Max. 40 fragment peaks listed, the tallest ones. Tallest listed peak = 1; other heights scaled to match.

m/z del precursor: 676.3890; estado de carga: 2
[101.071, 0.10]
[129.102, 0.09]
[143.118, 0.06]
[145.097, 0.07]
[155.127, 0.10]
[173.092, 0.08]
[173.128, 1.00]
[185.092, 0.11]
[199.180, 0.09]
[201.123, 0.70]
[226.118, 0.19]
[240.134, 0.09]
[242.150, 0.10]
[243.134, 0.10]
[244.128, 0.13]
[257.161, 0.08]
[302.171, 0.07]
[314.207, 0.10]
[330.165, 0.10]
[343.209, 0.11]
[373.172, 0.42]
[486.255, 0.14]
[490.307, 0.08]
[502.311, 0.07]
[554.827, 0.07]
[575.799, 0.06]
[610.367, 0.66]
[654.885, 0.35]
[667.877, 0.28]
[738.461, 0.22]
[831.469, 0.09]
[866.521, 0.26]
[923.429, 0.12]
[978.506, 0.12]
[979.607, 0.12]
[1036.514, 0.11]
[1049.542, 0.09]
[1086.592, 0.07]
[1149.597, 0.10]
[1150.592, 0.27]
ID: (+43.01)-SLEIQKPAVAPR
Posterior probability: 99%
Modifications: carbamylation on the N-terminus
Precursor mass error: +1.1 ppm
Explained intensity: 40%
Bonds covered: 6 of 11
Protein match: Protein PRRC2A (PRRC2A, P48634)
Interpreted peaks: 343.209 is y3; 610.367 is y6; 738.461 is y7; 866.521 is y8; 979.607 is y9; 490.307 is y9++; 554.827 is y10++; 244.128 is b2; 373.172 is b3; 486.255 is b4; 226.118 is b2-H2O; 667.877 is precursor-NH3++; 242.150 is internal-AVA; 101.071 is Q immonium

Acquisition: Organism of origin: Homo sapiens. Peptides were generated by digestion with trypsin. Fragmentation type: HCD.